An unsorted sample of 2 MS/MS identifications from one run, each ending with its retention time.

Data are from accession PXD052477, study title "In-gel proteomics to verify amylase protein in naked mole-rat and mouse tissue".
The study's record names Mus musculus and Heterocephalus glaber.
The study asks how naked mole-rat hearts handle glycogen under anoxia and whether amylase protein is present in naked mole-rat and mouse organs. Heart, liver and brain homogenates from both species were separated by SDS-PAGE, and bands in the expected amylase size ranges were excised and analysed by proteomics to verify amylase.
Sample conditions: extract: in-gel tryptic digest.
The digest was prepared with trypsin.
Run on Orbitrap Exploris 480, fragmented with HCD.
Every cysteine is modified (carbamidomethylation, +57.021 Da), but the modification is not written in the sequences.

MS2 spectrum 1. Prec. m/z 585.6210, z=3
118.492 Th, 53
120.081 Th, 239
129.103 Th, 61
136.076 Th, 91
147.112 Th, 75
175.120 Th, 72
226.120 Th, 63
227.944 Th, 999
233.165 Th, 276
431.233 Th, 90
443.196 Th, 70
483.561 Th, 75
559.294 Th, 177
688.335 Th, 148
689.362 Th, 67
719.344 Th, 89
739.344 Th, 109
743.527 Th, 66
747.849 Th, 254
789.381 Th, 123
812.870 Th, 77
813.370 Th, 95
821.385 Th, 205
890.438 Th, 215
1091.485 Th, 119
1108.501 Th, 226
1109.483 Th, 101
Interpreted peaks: 120.081 F immonium, 175.120 y1, 233.165 a2, 431.233 y3, 559.294 y4, 688.335 y5, 719.344 y11²⁺, 739.344 y12-NH3²⁺, 747.849 y12²⁺, 789.381 y6, 812.870 y13-NH3²⁺, 813.370 y13-NH3²⁺ isotope, 821.385 y13²⁺, 890.438 y7, 1091.485 y8-NH3, 1108.501 y8
Candidate sequences:
1. IFGSNKW(+31.99)TTEQQQR [0.90]
RT: 26.3 min

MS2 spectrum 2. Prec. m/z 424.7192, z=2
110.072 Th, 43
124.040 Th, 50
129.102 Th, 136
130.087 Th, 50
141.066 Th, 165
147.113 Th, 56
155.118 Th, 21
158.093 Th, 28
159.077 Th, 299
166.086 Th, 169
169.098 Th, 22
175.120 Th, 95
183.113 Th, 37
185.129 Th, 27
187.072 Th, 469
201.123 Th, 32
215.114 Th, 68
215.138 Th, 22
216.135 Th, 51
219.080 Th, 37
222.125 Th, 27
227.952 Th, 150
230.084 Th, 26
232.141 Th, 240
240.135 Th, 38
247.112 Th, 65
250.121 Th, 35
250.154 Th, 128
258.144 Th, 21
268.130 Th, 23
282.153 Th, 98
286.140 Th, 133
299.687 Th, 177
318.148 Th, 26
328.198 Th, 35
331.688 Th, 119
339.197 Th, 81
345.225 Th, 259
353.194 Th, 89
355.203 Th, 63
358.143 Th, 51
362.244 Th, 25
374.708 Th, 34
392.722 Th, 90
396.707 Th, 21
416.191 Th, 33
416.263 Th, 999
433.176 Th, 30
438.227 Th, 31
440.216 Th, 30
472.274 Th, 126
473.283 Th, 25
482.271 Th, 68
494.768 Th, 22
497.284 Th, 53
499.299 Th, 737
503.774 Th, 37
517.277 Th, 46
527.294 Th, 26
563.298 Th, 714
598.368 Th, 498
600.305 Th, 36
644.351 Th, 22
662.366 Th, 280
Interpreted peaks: 158.093 y1-NH3, 159.077 a2, 175.120 y1, 185.129 int(AI), 187.072 b2, 215.114 y2-NH3, 219.080 int(M(+15.99)A), 232.141 y2, 247.112 int(VM(+15.99)), 250.154 y5-CH4SO²⁺, 258.144 a3, 268.130 b3-H2O, 282.153 y5²⁺, 286.140 b3, 299.687 y6-CH4SO²⁺, 318.148 int(VM(+15.99)A), 328.198 y3-NH3, 331.688 y6²⁺, 345.225 y3, 392.722 parent-CH4SO²⁺, 416.263 y4, 433.176 b4, 440.216 b5-CH4SO, 499.299 y5-CH4SO, 563.298 y5, 598.368 y6-CH4SO, 662.366 y6
Candidate sequences:
1. GEVM(+15.99)AIGR [0.99]
RT: 17.8 min